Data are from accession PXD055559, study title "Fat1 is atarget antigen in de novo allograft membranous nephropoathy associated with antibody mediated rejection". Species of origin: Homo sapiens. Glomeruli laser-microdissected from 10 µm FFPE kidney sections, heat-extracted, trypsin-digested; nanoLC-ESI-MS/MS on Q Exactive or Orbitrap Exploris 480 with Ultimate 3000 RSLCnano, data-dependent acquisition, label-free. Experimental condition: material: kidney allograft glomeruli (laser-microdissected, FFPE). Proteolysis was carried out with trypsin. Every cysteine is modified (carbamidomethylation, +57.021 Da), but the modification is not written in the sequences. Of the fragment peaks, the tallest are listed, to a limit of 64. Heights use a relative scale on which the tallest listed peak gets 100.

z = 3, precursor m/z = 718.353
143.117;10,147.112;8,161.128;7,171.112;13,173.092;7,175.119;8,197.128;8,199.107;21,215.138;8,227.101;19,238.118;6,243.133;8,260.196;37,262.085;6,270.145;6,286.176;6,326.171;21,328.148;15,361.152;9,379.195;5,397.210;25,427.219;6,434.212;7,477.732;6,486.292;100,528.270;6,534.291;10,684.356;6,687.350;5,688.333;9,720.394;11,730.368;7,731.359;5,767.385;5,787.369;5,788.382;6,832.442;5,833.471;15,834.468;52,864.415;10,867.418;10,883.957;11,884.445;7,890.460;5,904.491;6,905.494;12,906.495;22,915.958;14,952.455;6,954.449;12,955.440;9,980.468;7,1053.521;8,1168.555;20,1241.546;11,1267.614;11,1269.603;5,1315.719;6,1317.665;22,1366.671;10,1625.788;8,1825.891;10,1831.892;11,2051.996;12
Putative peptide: TPEVTCVVVDVSHEDPEVK[Methyl]
ID confidence: 0.85
Could also be: other 0.15
Modifications: methylation on K19
Elemental formula: C92H149N23O34S
Intensity explained: 51%
Identified fragments:
143.117;10 y(1)-H2O,147.112;8 ?,161.128;7 y(1),171.112;13 a(2),173.092;7 ?,175.119;8 ?,197.128;8 ?,199.107;21 b(2),215.138;8 ?,227.101;19 int PE,238.118;6 ?,243.133;8 ?,260.196;37 y(2),262.085;6 int TC,270.145;6 ?,286.176;6 ?,326.171;21 int PEV,328.148;15 b(3),361.152;9 int VTC,379.195;5 ?,397.210;25 ?,427.219;6 b(4),434.212;7 y(7)++,477.732;6 y(8)++,486.292;100 y(4),528.270;6 b(5),534.291;10 ?,684.356;6 ?,687.350;5 ?,688.333;9 ?,720.394;11 ?,730.368;7 y(6),731.359;5 ?,767.385;5 ?,787.369;5 b(7),788.382;6 ?,832.442;5 ?,833.471;15 ?,834.468;52 ?,864.415;10 ?,867.418;10 y(7),883.957;11 ?,884.445;7 ?,890.460;5 ?,904.491;6 ?,905.494;12 ?,906.495;22 ?,915.958;14 ?,952.455;6 ?,954.449;12 y(8),955.440;9 ?,980.468;7 ?,1053.521;8 y(9),1168.555;20 y(10),1241.546;11 ?,1267.614;11 y(11),1269.603;5 ?,1315.719;6 ?,1317.665;22 ?,1366.671;10 y(12),1625.788;8 y(14),1825.891;10 y(16),1831.892;11 ?,2051.996;12 y(18)